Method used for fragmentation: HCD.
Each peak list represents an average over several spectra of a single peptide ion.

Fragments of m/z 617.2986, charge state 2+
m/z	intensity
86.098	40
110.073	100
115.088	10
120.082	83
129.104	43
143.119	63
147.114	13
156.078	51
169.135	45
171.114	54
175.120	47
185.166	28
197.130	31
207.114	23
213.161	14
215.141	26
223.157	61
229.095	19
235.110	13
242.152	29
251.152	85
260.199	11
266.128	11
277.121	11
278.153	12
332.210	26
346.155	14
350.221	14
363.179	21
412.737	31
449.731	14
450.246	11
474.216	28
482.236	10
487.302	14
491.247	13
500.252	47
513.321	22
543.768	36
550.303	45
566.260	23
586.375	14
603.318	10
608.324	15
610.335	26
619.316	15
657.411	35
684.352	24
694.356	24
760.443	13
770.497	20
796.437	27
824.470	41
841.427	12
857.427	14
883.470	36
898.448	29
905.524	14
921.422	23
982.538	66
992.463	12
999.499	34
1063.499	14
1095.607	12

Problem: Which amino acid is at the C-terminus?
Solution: The residue is arginine (R).

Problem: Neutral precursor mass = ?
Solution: Multiplying (m/z − 1.00728) by 2 gives a neutral mass of 1232.583 Da.

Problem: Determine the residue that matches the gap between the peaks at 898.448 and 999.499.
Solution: Peak-to-peak difference 101.051; matches threonine (T), residue mass 101.048.

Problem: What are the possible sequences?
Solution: FSTGFKEFDR (confidence 99%)

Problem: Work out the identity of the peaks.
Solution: imm. F at 120.082, y1+ at 175.120, a2+ at 207.114, b2+ at 235.110, y7++ at 449.731, y8-H2O++ at 491.247, y8++ at 500.252, y9++ at 543.768, y4+ at 566.260, y5+ at 694.356, y6+ at 841.427, y7+ at 898.448, y8+ at 999.499

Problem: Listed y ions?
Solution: y1, y4, y5, y6, y7, y8 and y9.